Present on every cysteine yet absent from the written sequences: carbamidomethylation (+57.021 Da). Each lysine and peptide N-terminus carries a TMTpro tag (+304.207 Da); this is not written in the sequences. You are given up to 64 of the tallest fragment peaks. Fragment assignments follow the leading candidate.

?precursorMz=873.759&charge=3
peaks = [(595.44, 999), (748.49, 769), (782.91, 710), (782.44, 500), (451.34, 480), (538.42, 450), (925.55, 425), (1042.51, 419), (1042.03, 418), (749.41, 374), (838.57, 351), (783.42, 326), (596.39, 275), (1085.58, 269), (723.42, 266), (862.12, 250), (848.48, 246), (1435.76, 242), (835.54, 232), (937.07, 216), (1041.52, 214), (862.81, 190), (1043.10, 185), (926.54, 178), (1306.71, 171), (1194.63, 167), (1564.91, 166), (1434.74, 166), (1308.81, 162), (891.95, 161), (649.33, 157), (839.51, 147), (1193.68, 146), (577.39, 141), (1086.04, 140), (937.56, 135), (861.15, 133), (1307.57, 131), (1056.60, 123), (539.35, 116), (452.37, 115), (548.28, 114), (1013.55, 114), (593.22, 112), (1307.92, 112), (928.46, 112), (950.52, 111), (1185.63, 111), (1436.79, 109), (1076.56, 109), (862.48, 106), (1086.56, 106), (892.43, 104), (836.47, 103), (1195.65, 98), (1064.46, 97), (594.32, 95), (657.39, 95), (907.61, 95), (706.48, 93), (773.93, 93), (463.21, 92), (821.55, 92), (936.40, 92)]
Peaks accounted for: 451.34: y1+ | 538.42: y2+ | 595.44: y3+ | 723.42: y4+ | 838.57: y5+ | 925.55: y6+ | 1056.60: y7+ | 1185.63: y8+ | 657.39: y9++ | 936.40: y14++ | 548.28: b2+ | 649.33: b3+ | 748.49: b4+ | 950.52: b6+ | 1064.46: b7+ | 1193.68: b8+ | 1306.71: b9+ | 1434.74: b10+ | 782.44: b11++ | 1041.52: b16++ | 577.39: y3-H2O+ | 706.48: y4-NH3+ | 835.54: b5+ or y12++ | 452.37: y1+ M+1 | 539.35: y2+ M+1 | 596.39: y3+ M+1 | 749.41: b4+ M+1 | 839.51: y5+ M+1 | 926.54: y6+ M+1 | 1307.57: b9+ M+1
Putative IDs:
* DQTVSDNELQEMSDQGSK	99%
Modified residues: only the fixed ones; Chemical formula: C94[13C]14H177N25[15N]4O43S; Share of listed intensity explained: 55%; Cleavages seen: 15 of 17; Neutral mass: 2618.255 Da; Peptide ends: one end was not made by the enzyme; Residues the ladder does not order: D1-Q2, S5-D6

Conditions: Source species: Macaca mulatta. The sample: run type: fraction series; material: seminal fluid; mixed conditions: pre-THC, moderate THC, heavy THC and post-discontinuation samples plus pooled reference. The digestion used trypsin. The instrument was Orbitrap Fusion. Low-resolution MS/MS; allow 0.5 m/z on fragment masses.